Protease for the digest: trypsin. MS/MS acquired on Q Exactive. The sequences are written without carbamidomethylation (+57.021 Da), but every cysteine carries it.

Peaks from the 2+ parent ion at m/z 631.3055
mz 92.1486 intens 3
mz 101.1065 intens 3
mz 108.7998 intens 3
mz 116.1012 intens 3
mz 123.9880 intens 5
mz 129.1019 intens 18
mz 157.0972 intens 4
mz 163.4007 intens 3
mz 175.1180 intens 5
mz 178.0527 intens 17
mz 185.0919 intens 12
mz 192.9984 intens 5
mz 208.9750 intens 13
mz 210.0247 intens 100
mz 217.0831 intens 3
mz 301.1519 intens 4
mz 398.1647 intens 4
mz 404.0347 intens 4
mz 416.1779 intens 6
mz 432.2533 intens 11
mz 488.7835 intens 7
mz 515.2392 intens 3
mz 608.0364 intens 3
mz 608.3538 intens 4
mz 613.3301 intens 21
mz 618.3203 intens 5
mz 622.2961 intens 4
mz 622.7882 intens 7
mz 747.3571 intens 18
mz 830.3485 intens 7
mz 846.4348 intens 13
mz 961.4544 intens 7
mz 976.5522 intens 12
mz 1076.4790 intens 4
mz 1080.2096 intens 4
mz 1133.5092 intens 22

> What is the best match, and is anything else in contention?
1) KGDDVEADLSGR, 99%

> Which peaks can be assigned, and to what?
101.1065 → a1
175.1180 → y1
301.1519 → b3
398.1647 → b4-H2O
416.1779 → b4
432.2533 → y4
515.2392 → b5
618.3203 → y6
622.2961 → parent-H2O 2+
622.7882 → parent-NH3 2+
747.3571 → y7
830.3485 → b8
846.4348 → y8
961.4544 → y9
1076.4790 → y10
1133.5092 → y11